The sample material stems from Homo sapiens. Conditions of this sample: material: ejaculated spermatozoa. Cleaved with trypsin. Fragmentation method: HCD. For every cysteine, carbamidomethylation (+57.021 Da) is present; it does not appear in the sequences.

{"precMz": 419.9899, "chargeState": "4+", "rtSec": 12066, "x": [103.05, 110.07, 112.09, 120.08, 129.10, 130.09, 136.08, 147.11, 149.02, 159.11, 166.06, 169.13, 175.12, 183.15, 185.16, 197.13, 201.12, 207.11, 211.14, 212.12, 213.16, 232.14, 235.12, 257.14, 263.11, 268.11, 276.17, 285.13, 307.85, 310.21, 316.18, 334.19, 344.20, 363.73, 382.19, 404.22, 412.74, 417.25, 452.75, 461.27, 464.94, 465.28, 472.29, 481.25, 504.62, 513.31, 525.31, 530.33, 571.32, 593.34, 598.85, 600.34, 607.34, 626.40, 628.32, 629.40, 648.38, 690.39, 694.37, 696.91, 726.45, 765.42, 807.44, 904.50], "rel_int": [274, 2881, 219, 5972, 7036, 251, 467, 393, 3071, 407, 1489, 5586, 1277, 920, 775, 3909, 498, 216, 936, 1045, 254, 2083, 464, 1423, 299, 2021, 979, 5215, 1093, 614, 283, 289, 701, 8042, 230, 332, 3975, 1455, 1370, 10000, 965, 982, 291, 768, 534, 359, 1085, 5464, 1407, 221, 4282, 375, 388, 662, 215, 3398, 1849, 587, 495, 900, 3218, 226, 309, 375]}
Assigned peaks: y1 175.12, y2 232.14, y5 571.32, y7²⁺ 412.74, y8²⁺ 461.27, y8³⁺ 307.85, y9²⁺ 525.31, y10²⁺ 598.85, y11²⁺ 648.38, y12²⁺ 696.91, y12³⁺ 464.94, b2 285.13, b3 382.19, b4 481.25, b5 628.32, y7-NH3 807.44, y7-NH3²⁺ 404.22, y8-NH3 904.50, y8-NH3²⁺ 452.75, b10-H2O²⁺ 593.34, a2 257.14, internal PV-CO 169.13, internal PL-CO 183.15, internal PV 197.13, internal PL 211.14, internal HP 235.12, internal FK 276.17, internal HPV 334.19, internal PVF 344.20, internal PVFK 472.29, internal PPRPLE 690.39, immonium H 110.07, immonium R-NH3 112.09, immonium F 120.08, y12³⁺ 13C 465.28
Candidate sequences: {"FHPVFKPPRPLEGR": "very high"}
Mods: none
Calculated monoisotopic mass: 1675.9311 Da
Explained intensity: 59%
Source protein: Sperm-associated microtubule inner protein 4 (SPMIP4, Q8N865)
Residues: 321-334
Protein's organism: Homo sapiens
Precursor neutral mass: 1675.930 Da
Residues whose order the peaks leave open: F1-H2, P8-R9, P10-E12